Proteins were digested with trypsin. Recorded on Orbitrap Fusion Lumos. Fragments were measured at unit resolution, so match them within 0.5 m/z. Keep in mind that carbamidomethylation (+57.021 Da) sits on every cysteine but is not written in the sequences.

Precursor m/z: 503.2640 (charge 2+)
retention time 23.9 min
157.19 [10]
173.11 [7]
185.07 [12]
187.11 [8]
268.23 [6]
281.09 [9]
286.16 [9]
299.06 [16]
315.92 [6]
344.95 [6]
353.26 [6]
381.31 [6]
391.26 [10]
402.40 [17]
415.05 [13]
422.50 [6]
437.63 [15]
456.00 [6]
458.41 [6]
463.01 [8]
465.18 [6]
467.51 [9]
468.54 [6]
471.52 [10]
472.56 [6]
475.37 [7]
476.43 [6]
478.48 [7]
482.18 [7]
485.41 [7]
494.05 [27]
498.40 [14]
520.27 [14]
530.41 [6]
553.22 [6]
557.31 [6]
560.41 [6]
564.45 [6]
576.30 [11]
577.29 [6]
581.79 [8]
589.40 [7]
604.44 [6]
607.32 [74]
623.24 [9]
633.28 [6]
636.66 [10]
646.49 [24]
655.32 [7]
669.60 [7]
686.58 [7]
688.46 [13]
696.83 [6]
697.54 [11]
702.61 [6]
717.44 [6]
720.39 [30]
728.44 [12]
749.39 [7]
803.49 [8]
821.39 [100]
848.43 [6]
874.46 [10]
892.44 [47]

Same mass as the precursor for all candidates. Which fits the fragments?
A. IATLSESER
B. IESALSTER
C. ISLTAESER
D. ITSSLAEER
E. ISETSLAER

A: IATLSESER. Ion matches (b and y): 9 for A, 2 for B, 5 for C, 2 for D and 2 for E.

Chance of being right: 0.99
Interpreted peaks: 821.39 -> y7 | 607.32 -> y5 | 892.44 -> y8 | 720.39 -> y6 | 402.40 -> y7-H2O++ | 520.27 -> y4 | 185.07 -> b2 | 391.26 -> y3 | 874.46 -> y8-H2O | 157.19 -> a2 | 286.16 -> b3 | 803.49 -> y7-H2O or a8 | 268.23 -> b3-H2O | 381.31 -> b4-H2O